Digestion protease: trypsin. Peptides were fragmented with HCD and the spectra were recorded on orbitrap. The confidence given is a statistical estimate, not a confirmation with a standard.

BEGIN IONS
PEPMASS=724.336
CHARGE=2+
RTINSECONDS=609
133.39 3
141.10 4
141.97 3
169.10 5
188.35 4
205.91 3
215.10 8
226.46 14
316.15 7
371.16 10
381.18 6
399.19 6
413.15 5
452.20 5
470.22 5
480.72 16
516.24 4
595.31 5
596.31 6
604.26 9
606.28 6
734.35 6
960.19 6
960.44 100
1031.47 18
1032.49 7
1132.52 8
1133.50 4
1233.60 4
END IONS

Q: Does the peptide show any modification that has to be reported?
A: No.

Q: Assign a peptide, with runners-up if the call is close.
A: VDTTAPEQQSTDR (prob. 99%)

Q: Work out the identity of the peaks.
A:
  960.44 y8
  1031.47 y9
  480.72 y8++
  1132.52 y10
  215.10 b2
  316.15 b3
  399.19 b4-H2O
  606.28 y5
  734.35 y6
  169.10 internal AP
  470.22 b5-H2O
  516.24 y9++
  141.10 internal AP-CO

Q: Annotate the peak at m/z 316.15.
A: m/z 316.15 is labelled b3, which refers to the first 3 residues (VDT), charge 1+.

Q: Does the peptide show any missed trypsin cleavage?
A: Zero.